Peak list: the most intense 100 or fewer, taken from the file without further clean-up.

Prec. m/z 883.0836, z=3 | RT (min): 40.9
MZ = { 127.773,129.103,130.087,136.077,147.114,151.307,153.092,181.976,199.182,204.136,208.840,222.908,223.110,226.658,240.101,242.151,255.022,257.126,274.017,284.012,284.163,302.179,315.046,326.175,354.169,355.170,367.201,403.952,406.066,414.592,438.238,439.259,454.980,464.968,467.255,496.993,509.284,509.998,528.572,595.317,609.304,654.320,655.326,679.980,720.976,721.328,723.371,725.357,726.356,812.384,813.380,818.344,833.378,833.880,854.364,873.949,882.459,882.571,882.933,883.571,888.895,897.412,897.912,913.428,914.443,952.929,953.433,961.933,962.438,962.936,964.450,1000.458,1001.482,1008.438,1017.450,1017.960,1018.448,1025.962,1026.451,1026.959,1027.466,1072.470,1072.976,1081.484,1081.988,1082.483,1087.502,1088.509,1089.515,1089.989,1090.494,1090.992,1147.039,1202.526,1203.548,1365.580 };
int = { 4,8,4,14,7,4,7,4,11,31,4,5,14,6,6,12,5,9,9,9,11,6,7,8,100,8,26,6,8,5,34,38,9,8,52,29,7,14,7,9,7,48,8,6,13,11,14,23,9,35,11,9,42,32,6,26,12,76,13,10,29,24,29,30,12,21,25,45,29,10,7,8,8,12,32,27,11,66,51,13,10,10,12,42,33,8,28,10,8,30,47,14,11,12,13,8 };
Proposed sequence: STQTSSKSFLKSYDSSTSASEAYGK 0.90
Elemental formula: C112H175N29O45; Mass error: -0.3 ppm; Protein's organism: Homo sapiens; Observed mass: 2646.229 Da
Annotation: 147.11 y1 +K, 204.14 y2 +G, 367.20 y3 +Y, 438.24 y4 +A, 654.32 y6 +SE, 725.36 y7 +A, 812.38 y8 +S, 913.43 y9 +T, 1000.46 y10 +S, 1087.50 y11 +S, 1202.53 y12 +D, 1365.58 y13 +Y, 964.45 y18 2+, 723.37 b13 2+, 129.10 y1-H2O, 130.09 y1-NH3, 354.17 y7-H2O 2+, 136.08 Imm-Y, 655.33 y6 13C, 726.36 y7 13C, 813.38 y8 13C, 1088.51 y11 13C, 1089.52 y11 13C2

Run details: In terms of species, the sample is from Homo sapiens. Which fragmentation method? HCD.